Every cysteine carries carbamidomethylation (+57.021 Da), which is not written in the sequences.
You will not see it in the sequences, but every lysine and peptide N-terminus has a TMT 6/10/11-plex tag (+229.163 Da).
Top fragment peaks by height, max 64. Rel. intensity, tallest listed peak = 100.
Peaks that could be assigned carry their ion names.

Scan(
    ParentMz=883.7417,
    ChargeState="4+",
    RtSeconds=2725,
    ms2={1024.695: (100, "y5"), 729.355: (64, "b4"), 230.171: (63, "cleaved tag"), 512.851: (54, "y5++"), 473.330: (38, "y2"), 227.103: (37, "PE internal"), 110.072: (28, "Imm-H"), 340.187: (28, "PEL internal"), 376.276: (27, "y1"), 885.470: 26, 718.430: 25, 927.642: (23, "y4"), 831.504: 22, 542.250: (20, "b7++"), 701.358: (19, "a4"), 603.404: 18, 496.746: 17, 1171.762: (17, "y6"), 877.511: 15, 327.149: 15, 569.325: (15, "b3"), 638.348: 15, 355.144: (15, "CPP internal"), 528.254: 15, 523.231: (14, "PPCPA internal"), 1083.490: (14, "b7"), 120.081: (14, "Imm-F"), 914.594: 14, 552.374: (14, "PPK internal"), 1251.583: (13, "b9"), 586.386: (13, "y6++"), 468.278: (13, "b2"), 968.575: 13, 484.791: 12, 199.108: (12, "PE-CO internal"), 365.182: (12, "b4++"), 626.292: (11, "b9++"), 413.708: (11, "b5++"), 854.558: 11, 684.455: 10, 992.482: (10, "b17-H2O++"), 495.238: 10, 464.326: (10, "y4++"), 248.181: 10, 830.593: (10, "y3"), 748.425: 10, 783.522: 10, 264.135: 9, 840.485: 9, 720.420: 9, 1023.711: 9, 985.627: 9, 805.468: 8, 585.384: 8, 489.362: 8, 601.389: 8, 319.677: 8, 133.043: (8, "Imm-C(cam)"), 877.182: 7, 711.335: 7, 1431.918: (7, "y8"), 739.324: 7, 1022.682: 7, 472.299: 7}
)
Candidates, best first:
* THTCPPCPAPELLGGPSVFLFPPKPK | near certain
Calculated mass: 3530.9391 Da
Precursor mass error: -0.4 ppm
Backbone bonds with an ion: 13 of 25
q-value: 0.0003
Order taken from the database: T1-H2, P6-C7, P8-A9, P10-V18, F19-L20

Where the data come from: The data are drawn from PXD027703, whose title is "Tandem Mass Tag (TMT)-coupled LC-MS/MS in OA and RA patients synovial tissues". The biological material was derived from Homo sapiens. The sample: run type: fraction series; material: synovial tissue; mixed groups: rheumatoid arthritis pools and osteoarthritis pools; extract: high pH reversed-phase peptide fraction. The protease used was trypsin. The spectra come from Q Exactive, and fragmentation was by HCD.